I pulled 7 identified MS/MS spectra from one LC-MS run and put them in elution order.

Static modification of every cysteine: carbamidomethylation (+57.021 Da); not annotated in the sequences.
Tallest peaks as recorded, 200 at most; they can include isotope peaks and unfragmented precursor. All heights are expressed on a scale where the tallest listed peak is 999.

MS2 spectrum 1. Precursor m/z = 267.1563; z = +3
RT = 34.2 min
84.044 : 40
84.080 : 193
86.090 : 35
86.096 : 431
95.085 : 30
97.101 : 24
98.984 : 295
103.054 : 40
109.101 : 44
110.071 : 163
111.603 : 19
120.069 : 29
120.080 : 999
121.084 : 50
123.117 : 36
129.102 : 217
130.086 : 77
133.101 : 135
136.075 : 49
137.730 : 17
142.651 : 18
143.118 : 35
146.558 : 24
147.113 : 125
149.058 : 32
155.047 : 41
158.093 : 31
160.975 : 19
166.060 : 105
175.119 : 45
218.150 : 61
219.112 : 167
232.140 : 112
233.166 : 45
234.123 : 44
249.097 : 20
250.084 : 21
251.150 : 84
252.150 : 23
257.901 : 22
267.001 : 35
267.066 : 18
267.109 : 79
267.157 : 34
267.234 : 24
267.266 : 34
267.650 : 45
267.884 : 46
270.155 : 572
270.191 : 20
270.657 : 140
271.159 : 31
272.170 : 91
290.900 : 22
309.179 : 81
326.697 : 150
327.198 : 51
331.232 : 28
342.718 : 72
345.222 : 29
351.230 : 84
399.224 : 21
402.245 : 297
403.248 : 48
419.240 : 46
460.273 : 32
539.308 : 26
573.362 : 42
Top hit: FIHGIGR (99%)
Precursor error: -3.7 ppm
Intensity explained: 54%
Order not fixed by the main ion series: none
Ions assigned: 175.119 (y1); 232.140 (y2); 345.222 (y3); 402.245 (y4); 539.308 (y5); 270.155 (y5^2); 326.697 (y6^2); 158.093 (y1-NH3); 233.166 (a2); 267.157 (p^3); 251.150 (internal-IH); 86.096 (Imm-L/I); 110.071 (Imm-H); 120.080 (Imm-F); 121.084 (Imm-F 13C); 270.657 (y5^2 13C); 271.159 (y5^2 13C2); 327.198 (y6^2 13C); 403.248 (y4 13C)

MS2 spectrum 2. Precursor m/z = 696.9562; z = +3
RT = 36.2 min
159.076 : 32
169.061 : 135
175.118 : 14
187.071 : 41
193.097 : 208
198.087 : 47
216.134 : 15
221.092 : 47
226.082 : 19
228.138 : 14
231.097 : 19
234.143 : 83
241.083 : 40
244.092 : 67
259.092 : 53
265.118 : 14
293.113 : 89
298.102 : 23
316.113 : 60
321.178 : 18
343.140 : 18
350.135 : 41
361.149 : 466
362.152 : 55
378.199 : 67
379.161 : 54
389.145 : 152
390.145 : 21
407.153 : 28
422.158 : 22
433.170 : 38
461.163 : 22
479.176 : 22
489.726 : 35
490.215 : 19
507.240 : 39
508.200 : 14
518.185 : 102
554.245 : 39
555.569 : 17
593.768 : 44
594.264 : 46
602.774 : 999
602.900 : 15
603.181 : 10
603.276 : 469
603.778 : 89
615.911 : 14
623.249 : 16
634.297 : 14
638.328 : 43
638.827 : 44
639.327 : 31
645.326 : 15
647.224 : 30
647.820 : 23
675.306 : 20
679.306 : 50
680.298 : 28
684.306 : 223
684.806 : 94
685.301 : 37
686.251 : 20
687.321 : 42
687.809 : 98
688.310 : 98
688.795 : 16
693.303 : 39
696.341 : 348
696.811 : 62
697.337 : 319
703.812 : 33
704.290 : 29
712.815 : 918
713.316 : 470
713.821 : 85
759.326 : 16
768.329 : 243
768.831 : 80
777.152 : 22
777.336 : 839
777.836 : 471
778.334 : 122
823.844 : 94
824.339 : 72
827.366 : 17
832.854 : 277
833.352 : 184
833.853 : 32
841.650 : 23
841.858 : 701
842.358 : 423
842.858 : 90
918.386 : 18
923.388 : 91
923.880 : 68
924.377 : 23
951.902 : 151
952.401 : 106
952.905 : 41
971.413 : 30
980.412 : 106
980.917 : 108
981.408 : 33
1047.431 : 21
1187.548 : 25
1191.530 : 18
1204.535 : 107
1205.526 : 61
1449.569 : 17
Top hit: EGGYEEGYPEREGEEGSSK (99%)
Precursor error: -4.2 ppm
Intensity explained: 78%
Order not fixed by the main ion series: R11-E12, G13-E14, S18-K19
Ions assigned: 234.143 (y2); 321.178 (y3); 378.199 (y4); 507.240 (y5); 693.303 (y7); 489.726 (y9^2); 554.245 (y10^2); 1204.535 (y11); 602.774 (y11^2); 684.306 (y12^2); 712.815 (y13^2); 777.336 (y14^2); 841.858 (y15^2); 923.388 (y16^2); 951.902 (y17^2); 980.412 (y18^2); 187.071 (b2); 244.092 (b3); 407.153 (b4); 216.134 (y2-H2O); 490.215 (y5-NH3); 593.768 (y11-H2O^2); 594.264 (y11-NH3^2); 675.306 (y12-H2O^2); 703.812 (y13-H2O^2); 768.329 (y14-H2O^2); 832.854 (y15-H2O^2); 971.413 (y18-H2O^2); 169.061 (b2-H2O); 226.082 (b3-H2O); 389.145 (b4-H2O); 518.185 (b5-H2O); 647.224 (b6-H2O); 159.076 (a2); 379.161 (a4); 193.097 (internal-GY-CO); 221.092 (internal-GY); 231.097 (internal-EE-CO); 241.083 (internal-EE-H2O); 259.092 (internal-EE); 265.118 (internal-YE-CO); 293.113 (internal-YE); 298.102 (internal-EEG-H2O); 316.113 (internal-EEG); 350.135 (internal-GYE); 479.176 (internal-GYEE); 390.145 (b4-H2O 13C); 603.276 (y11^2 13C); 603.778 (y11^2 13C2); 684.806 (y12^2 13C); 713.316 (y13^2 13C); 713.821 (y13^2 13C2); 768.831 (y14-H2O^2 13C); 777.836 (y14^2 13C); 778.334 (y14^2 13C2); 833.352 (y15-H2O^2 13C); 833.853 (y15-H2O^2 13C2); 842.358 (y15^2 13C); 842.858 (y15^2 13C2); 952.401 (y17^2 13C); 952.905 (y17^2 13C2); 980.917 (y18^2 13C)

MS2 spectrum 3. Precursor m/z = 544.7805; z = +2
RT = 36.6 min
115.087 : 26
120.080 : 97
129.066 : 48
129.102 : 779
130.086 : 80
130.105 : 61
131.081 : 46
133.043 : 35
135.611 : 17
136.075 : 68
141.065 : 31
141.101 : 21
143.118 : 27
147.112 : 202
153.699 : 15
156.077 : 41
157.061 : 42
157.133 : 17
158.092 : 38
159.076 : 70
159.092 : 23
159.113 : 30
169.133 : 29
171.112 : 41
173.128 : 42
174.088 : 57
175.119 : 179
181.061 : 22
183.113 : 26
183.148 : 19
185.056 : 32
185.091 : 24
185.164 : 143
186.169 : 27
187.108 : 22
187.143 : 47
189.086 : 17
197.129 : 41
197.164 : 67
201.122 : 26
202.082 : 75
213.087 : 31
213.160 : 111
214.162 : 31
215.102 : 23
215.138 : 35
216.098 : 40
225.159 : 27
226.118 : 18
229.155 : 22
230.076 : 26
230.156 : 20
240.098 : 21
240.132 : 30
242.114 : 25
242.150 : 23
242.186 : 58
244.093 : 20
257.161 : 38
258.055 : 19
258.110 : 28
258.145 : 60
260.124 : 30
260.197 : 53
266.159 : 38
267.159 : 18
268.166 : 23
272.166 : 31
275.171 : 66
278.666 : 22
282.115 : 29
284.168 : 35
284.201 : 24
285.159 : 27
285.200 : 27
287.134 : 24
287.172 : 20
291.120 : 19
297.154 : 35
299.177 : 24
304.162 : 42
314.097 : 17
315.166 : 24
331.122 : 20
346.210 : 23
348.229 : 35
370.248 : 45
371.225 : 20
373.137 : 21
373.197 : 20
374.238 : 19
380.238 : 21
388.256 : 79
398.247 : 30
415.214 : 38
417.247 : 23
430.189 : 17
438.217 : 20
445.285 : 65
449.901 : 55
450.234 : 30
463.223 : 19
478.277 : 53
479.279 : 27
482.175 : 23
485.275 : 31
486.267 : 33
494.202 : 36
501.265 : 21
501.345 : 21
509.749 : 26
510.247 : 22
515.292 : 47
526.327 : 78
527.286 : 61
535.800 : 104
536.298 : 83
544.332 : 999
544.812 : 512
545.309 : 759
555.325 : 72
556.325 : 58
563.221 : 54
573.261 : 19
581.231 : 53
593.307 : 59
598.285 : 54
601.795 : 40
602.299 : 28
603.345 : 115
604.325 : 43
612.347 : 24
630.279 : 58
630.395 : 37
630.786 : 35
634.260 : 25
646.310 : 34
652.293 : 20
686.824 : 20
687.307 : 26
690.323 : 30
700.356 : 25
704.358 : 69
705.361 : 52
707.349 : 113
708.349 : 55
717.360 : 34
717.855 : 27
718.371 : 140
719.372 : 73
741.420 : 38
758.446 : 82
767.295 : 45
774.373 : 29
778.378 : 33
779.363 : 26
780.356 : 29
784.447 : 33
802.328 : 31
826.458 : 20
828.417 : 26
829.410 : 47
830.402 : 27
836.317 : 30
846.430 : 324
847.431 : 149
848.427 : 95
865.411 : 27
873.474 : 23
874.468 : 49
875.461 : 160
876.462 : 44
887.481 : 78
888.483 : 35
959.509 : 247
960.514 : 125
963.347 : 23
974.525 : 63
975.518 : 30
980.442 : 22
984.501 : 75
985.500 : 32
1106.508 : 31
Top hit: NSEQEILQK (90%)
Precursor error: -4.1 ppm
Intensity explained: 17%
Order not fixed by the main ion series: none
Ions assigned: 147.112 (y1); 275.171 (y2); 388.256 (y3); 501.345 (y4); 630.395 (y5); 758.446 (y6); 887.481 (y7); 974.525 (y8); 202.082 (b2); 331.122 (b3); 129.102 (y1-H2O); 130.086 (y1-NH3); 257.161 (y2-H2O); 258.145 (y2-NH3); 371.225 (y3-NH3); 741.420 (y6-NH3); 185.056 (b2-NH3); 314.097 (b3-NH3); 174.088 (a2); 130.105 (y1-H2O 13C); 888.483 (y7 13C)
Apparently also in the isolation window: KLQDSVLER (2+, m/z 544.31): 175.119 (y1); 242.186 (b2); 304.162 (y2); 370.248 (b3); 417.247 (y3); 485.275 (b4); 603.345 (y5); 718.371 (y6); 846.430 (y7)

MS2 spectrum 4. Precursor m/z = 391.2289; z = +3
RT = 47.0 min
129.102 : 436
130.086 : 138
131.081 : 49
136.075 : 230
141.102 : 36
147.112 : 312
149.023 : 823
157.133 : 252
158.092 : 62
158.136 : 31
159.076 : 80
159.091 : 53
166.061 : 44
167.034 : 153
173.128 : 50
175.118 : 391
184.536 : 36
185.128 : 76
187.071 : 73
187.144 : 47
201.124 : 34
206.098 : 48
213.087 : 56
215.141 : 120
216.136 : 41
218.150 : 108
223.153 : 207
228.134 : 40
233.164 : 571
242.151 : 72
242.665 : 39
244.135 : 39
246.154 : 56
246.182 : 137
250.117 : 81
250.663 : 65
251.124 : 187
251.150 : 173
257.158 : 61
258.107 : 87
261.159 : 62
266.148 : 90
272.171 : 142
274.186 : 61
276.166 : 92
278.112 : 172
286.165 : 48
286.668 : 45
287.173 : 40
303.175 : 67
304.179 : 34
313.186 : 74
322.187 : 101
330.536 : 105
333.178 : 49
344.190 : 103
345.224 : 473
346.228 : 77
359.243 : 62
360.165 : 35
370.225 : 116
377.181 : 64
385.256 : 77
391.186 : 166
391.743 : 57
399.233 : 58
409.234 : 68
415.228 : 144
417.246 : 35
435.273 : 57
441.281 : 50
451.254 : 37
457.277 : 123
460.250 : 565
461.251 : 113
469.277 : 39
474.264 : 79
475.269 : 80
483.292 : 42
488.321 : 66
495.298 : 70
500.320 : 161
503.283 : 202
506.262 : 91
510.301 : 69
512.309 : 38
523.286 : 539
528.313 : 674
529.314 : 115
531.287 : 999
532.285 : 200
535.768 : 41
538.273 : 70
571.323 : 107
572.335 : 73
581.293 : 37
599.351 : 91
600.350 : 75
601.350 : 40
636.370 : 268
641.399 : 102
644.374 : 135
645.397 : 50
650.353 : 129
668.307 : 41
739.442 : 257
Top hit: SKGAIAIADAVR (99%)
Precursor error: -6.1 ppm
Intensity explained: 34%
Order not fixed by the main ion series: S1-K2, G3-A4
Ions assigned: 175.118 (y1); 274.186 (y2); 345.224 (y3); 460.250 (y4); 531.287 (y5); 266.148 (y5^2); 644.374 (y6); 216.136 (b2); 344.190 (b4); 457.277 (b5); 528.313 (b6); 641.399 (b7); 158.092 (y1-NH3); 257.158 (y2-NH3); 510.301 (b6-H2O); 500.320 (a6); 242.151 (internal-GAI); 258.107 (internal-ADA); 313.186 (internal-GAIA); 346.228 (y3 13C); 461.251 (y4 13C); 529.314 (b6 13C); 532.285 (y5 13C)
Apparently also in the isolation window: LRELSPDIAR (3+, m/z 390.56): 246.154 (y2); 399.233 (b3); 474.264 (y4); 571.323 (y5); 599.351 (b5)

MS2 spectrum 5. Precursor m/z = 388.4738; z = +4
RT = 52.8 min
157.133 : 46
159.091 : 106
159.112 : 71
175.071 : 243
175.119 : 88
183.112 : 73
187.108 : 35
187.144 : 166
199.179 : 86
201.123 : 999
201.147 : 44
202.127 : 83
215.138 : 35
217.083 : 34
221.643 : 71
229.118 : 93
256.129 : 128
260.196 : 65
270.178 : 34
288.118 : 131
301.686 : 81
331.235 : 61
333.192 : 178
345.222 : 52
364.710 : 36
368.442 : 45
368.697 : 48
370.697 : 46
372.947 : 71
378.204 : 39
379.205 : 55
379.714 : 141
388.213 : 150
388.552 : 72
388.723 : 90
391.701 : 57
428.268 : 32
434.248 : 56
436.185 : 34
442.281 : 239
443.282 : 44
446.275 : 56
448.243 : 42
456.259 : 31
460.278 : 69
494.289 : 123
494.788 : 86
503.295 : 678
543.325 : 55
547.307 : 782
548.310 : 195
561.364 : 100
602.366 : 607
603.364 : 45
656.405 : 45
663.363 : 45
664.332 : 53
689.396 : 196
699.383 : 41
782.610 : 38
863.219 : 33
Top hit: LLAEHPPHLTPGIR (90%)
Precursor error: -4.4 ppm
Intensity explained: 14%
Order not fixed by the main ion series: L1-H5, G12-I13
Ions assigned: 175.119 (y1); 345.222 (y3); 442.281 (y4); 221.643 (y4^2); 543.325 (y5); 656.405 (y6); 494.289 (y9^2); 379.714 (b7^2); 448.243 (b8^2); 199.179 (a2); 443.282 (y4 13C); 494.788 (y9^2 13C)

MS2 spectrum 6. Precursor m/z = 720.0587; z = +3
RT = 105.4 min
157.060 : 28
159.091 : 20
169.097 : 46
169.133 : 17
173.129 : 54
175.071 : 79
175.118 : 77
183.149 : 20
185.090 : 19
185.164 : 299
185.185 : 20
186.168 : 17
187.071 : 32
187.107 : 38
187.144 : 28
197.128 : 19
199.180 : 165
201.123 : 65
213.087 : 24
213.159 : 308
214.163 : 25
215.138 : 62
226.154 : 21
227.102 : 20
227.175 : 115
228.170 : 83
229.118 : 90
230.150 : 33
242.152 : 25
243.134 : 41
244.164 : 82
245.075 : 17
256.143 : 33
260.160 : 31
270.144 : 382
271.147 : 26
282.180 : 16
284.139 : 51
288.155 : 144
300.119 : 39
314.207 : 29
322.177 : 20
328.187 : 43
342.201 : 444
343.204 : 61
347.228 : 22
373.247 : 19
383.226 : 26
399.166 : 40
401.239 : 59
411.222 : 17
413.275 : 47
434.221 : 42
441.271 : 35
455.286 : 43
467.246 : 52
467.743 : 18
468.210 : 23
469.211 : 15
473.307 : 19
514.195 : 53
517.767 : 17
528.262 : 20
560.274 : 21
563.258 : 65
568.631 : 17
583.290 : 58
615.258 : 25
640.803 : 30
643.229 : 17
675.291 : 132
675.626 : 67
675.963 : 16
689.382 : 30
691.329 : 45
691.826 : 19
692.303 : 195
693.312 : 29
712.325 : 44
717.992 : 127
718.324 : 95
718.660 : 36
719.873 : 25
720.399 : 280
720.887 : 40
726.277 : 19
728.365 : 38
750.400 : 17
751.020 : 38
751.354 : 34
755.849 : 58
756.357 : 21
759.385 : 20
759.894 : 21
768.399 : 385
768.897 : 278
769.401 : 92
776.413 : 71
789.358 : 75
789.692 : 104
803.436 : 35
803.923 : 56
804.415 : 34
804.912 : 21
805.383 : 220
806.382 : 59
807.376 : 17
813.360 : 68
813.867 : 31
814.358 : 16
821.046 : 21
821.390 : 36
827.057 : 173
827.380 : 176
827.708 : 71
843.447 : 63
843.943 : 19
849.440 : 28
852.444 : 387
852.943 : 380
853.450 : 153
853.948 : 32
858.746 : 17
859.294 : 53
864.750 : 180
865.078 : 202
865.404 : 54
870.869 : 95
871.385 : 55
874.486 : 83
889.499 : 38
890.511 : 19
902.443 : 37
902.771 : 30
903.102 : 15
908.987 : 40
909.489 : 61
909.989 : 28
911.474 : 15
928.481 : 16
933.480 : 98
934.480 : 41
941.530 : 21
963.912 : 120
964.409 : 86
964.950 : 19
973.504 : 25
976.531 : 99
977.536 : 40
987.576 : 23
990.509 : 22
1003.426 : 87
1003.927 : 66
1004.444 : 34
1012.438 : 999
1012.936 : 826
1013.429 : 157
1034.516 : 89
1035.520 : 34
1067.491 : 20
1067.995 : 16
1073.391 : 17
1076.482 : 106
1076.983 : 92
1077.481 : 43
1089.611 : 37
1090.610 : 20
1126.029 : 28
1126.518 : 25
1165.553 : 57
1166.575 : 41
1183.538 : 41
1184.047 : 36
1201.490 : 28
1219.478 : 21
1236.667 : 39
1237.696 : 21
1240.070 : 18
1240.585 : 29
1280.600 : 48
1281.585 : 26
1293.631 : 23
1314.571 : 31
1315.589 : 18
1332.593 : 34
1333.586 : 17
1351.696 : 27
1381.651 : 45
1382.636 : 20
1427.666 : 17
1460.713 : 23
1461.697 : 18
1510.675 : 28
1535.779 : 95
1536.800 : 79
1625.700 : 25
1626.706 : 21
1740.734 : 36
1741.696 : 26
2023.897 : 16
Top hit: IVELPAPSDFLSLSSETKPK (99%)
Precursor error: -1.2 ppm
Intensity explained: 29%
Order not fixed by the main ion series: I1-V2, P7-S8, S15-E16, T17-K18, P19-K20
Ions assigned: 244.164 (y2); 473.307 (y4); 689.382 (y6); 776.413 (y7); 889.499 (y8); 976.531 (y9); 1089.611 (y10); 1236.667 (y11); 1351.696 (y12); 1535.779 (y14); 768.399 (y14^2); 803.923 (y15^2); 852.444 (y16^2); 908.987 (y17^2); 973.504 (y18^2); 213.159 (b2); 342.201 (b3); 455.286 (b4); 226.154 (y2-H2O); 759.385 (y7-NH3); 759.894 (y14-NH3^2); 843.447 (y16-H2O^2); 185.164 (a2); 314.207 (a3); 282.180 (internal-LPA); 300.119 (internal-PSD); 411.222 (internal-ELPA); 468.210 (internal-PAPSD); 186.168 (a2 13C); 214.163 (b2 13C); 343.204 (b3 13C); 469.211 (internal-PAPSD 13C); 768.897 (y14^2 13C); 769.401 (y14^2 13C2); 843.943 (y16-H2O^2 13C); 852.943 (y16^2 13C); 853.450 (y16^2 13C2); 853.948 (y16^2 13C3); 909.489 (y17^2 13C); 909.989 (y17^2 13C2); 977.536 (y9 13C); 1090.610 (y10 13C)
Apparently also in the isolation window: SSILLDVKPWDDETDMTKLEECVR (4+, m/z 720.60): 175.071 (b2); 175.118 (y1); 288.155 (b3); 401.239 (b4); 563.258 (y4); 692.303 (y5); 805.383 (y6); 933.480 (y7); 1280.600 (y10); 1510.675 (y12); 1625.700 (y13); 1740.734 (y14)

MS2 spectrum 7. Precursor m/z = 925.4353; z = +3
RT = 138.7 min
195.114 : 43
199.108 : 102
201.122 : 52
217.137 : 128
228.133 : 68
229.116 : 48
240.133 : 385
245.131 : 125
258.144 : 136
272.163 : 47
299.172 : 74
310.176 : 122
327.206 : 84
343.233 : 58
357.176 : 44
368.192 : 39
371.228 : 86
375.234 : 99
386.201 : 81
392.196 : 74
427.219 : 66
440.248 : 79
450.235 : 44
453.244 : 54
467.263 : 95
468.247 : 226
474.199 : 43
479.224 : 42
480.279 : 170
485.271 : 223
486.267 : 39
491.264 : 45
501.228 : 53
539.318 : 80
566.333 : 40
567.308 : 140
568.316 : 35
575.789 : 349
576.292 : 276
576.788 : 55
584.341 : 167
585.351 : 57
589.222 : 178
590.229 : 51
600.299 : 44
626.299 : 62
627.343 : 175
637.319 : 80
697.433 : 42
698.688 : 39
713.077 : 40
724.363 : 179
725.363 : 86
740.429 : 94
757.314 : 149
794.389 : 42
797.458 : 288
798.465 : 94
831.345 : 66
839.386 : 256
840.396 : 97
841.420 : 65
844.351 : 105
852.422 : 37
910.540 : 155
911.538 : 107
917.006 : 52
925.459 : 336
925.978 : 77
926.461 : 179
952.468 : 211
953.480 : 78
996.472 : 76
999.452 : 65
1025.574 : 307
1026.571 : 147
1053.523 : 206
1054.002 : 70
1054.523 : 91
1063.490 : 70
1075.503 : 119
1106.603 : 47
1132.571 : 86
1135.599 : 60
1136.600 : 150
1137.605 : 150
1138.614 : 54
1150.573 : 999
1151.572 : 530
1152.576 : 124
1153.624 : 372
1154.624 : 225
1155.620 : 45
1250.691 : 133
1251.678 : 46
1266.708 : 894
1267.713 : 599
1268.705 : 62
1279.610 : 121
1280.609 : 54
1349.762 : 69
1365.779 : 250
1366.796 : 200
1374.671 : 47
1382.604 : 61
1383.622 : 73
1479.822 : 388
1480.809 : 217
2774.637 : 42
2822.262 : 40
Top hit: MLFFSPAPDNFDLEPTLDSFDLSR (99%)
Precursor error: -3.8 ppm
Intensity explained: 32%
Order not fixed by the main ion series: M1-L2, F4-S5, P6-A7, P8-D12, S19-D21, L22-R24
Ions assigned: 375.234 (y3); 724.363 (y6); 839.386 (y7); 952.468 (y8); 1053.523 (y9); 1150.573 (y10); 575.789 (y10^2); 1279.610 (y11); 245.131 (b2); 392.196 (b3); 626.299 (b5); 794.389 (b7); 1382.604 (b12); 1132.571 (y10-H2O); 1374.671 (y12-H2O); 217.137 (a2); 427.219 (internal-PTLD); 474.199 (internal-PDNF); 479.224 (internal-FFSP); 589.222 (internal-PDNFD); 576.292 (y10^2 13C); 576.788 (y10^2 13C2); 590.229 (internal-PDNFD 13C); 725.363 (y6 13C); 840.396 (y7 13C); 1054.523 (y9 13C); 1151.572 (y10 13C); 1152.576 (y10 13C2); 1280.609 (y11 13C)

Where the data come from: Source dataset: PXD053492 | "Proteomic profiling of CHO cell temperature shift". Sample source (organism): Cricetulus griseus. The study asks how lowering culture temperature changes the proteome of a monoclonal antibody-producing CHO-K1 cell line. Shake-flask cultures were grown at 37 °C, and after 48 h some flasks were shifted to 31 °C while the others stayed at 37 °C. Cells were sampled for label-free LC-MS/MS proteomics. Sample details: strain: CHO-K1 (monoclonal antibody producing); material: cells; medium: SFM-II; treatment: temperature shift to 31 °C. enzyme=trypsin. Instrument: Orbitrap Eclipse; fragmentation: HCD.